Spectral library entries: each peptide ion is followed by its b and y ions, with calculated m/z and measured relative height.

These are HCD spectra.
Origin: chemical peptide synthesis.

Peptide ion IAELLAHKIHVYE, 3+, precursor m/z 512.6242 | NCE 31
148.060	7	y1
185.128	32	b2
311.124	33	y2
314.171	28	b3
410.192	4	y3
427.255	9	b4
463.248	8	y7++
498.767	7	y8++
547.251	10	y4
555.309	16	y9++
563.840	3	b10++
611.851	19	y10++
613.374	3	b11++
660.335	5	y5
676.372	46	y11++
694.906	2	b12++
711.891	100	y12++
788.430	8	y6
876.530	4	b8
925.489	12	y7
996.526	11	y8
1109.610	3	y9

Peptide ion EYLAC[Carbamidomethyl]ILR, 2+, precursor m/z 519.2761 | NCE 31
175.119	13	y1
281.163	4	y4++
288.203	13	y2
293.113	17	b2
316.681	3	y5++
373.223	3	y6++
401.287	18	y3
406.197	2	b3
561.318	63	y4
632.355	100	y5
745.439	57	y6
908.502	2	y7

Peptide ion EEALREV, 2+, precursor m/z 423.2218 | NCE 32
247.129	6	y2
259.092	7	b2
294.179	3	y5++
403.230	66	y3
516.314	57	y4
587.351	100	y5
716.394	11	y6

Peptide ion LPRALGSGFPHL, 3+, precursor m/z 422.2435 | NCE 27
132.102	1	y1
219.645	1	b4++
269.161	7	y2
276.187	1	b5++
329.171	2	y6++
366.214	28	y3
438.282	7	b4
513.282	3	y4
527.793	4	y10++
551.366	5	b5
567.314	18	b11++
570.303	12	y5
576.320	100	y11++
608.388	9	b6
657.336	5	y6
695.420	2	b7
714.357	8	y7
752.441	4	b8
899.510	2	b9

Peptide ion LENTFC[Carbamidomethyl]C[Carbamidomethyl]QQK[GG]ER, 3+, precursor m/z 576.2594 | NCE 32
175.119	38	y1
243.134	87	b2
304.162	56	y2
357.177	12	b3
458.225	10	b4
481.727	13	y6++
546.299	96	y3
561.743	52	y7++
605.293	8	b5
635.277	52	y8++
674.358	100	y4
685.801	36	y9++
742.822	26	y10++
765.324	3	b6
802.417	75	y5
807.343	11	y11++
962.447	100	y6
1122.478	100	y7
1181.471	2	b9
1269.546	34	y8
1370.594	5	y9

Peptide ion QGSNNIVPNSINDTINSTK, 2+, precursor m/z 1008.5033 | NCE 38
147.113	11	y1
186.087	10	b2
248.160	11	y2
273.119	6	b3
335.193	20	y3
387.162	15	b4
449.235	51	y4
501.205	18	b5
562.320	30	y5
614.289	14	b6
652.328	6	y12++
663.367	52	y6
713.358	10	b7
778.394	23	y7
810.410	6	b8
892.437	45	y8
1005.521	10	y9
1092.553	17	y10
1206.596	11	y11
1303.649	100	y12
1402.717	18	y13

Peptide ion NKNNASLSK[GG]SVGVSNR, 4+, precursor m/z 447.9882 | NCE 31
175.119	11	y1
188.601	2	y3++
236.119	5	b4++
238.135	2	y4++
271.638	9	b5++
289.162	6	y2
315.154	5	b6++
357.188	6	b3
376.194	73	y3
471.231	34	b4
475.262	21	y4
480.765	10	y8++
516.269	8	y14+++
524.281	24	y9++
532.284	100	y5
536.281	3	b9++
542.268	15	b5
580.823	8	y10++
624.339	7	y11++
629.300	11	b6
631.352	24	y6
718.384	49	y7
742.384	3	b7
829.416	4	b8
960.522	4	y8
1047.554	6	y9